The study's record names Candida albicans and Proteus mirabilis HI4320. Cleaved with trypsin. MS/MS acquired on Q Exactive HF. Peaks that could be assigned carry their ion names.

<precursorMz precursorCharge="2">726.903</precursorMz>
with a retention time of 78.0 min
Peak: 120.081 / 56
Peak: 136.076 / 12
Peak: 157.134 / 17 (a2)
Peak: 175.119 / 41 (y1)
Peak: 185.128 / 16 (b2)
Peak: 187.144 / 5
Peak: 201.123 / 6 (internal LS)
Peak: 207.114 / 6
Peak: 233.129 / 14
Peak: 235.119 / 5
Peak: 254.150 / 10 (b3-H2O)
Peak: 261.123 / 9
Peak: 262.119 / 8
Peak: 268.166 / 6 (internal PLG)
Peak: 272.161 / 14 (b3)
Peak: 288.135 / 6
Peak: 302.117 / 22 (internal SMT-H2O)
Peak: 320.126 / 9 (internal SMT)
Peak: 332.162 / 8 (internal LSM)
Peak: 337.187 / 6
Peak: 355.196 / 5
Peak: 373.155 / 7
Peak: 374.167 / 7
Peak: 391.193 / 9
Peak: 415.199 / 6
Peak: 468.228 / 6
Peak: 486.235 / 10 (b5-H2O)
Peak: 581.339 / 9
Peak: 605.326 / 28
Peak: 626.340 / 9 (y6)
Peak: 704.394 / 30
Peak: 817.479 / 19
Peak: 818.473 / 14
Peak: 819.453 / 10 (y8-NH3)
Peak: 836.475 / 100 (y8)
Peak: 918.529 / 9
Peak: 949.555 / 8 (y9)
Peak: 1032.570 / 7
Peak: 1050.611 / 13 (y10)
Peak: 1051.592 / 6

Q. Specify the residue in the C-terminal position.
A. That is arginine (R).

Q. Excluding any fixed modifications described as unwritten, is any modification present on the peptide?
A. Modifications to report: none.

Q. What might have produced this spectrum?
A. {"ALSMTIPLGTGVHR": "secure"}

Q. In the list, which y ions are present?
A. y1, y6, y8, y9 and y10.

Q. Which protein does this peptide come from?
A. Meso-diaminopimelate D-dehydrogenase (PMI0150, B4EU88, Proteus mirabilis), residues 167 to 180.